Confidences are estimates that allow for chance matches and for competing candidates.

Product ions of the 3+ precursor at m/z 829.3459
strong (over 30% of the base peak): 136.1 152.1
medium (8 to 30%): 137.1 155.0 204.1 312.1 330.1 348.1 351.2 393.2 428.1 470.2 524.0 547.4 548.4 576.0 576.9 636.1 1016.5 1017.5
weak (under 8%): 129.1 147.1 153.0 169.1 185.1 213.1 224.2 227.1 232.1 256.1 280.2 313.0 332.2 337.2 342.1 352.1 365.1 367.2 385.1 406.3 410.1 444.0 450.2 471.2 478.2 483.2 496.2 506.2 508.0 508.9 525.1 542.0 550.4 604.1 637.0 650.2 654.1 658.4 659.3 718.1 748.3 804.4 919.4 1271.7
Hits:
1. EDSPLGS[Phospho]PGS[Phospho]QPGTPDEQPVFGK	0.50
2. EDS[Phospho]PLGS[Phospho]PGSQPGTPDEQPVFGK	0.20
3. EDSPLGS[Phospho]PGSQPGT[Phospho]PDEQPVFGK	0.15
Observed mass: 2485.016 Da
Labelled peaks (top candidate):
- 147.1: y1
- 204.1: y2
- 351.2: y3
- 450.2: y4
- 547.4: y5
- 804.4: y7
- 919.4: y8
- 1016.5: y9
- 508.9: y9++
- 1271.7: y12
- 332.2: b3
- 129.1: y1-H2O
- 658.4: y6-NH3
- 227.1: b2-H2O
- 524.0: b5-H2O
- 748.3: b7-H2O
- 636.1: b13-H3PO4++ or y12++
- 352.1: y3 isotope
- 525.1: b5-H2O isotope
- 548.4: y5 isotope
- 1017.5: y9 isotope

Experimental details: Material from Mus musculus was analysed. Note that the instrument was Orbitrap Fusion Lumos. MS2 resolution: low (0.5 m/z tolerance).